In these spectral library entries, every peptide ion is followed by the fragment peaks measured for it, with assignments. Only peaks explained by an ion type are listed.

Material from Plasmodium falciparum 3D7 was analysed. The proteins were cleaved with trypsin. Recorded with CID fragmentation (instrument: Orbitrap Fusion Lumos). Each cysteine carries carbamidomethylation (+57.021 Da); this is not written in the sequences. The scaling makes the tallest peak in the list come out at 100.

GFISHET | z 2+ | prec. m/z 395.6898
120.0808: 13 imm(F)
177.1024: 59 a2
205.0973: 30 b2
231.0987: 1 y2-H2O
267.1093: 1 internal HE
284.6382: 1 y5-H2O++
293.6454: 22 y5++
318.1810: 20 b3
367.1788: 3 y6++
368.1547: 1 y3-H2O
405.2131: 2 b4
455.1893: 5 y4-H2O
473.1995: 66 y4
542.2719: 1 b5
568.2722: 8 y5-H2O
586.2833: 100 y5
671.3135: 4 b6
Probability: 99%

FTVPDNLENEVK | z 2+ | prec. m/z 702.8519
221.1286: 1 a2
231.1131: 13 b2-H2O
246.1819: 2 y2
249.1237: 3 b2
330.1818: 21 b3-H2O
489.2672: 3 y4
520.2566: 1 y9-H2O++
520.7520: 3 y9-NH3++
529.2620: 59 y9++
578.7961: 41 y10++
618.3094: 5 y5
731.3931: 2 y6
845.4362: 6 y7
960.4623: 5 y8
1040.4971: 2 y9-NH3
1057.5176: 100 y9
1156.5825: 7 y10
Probability: 99%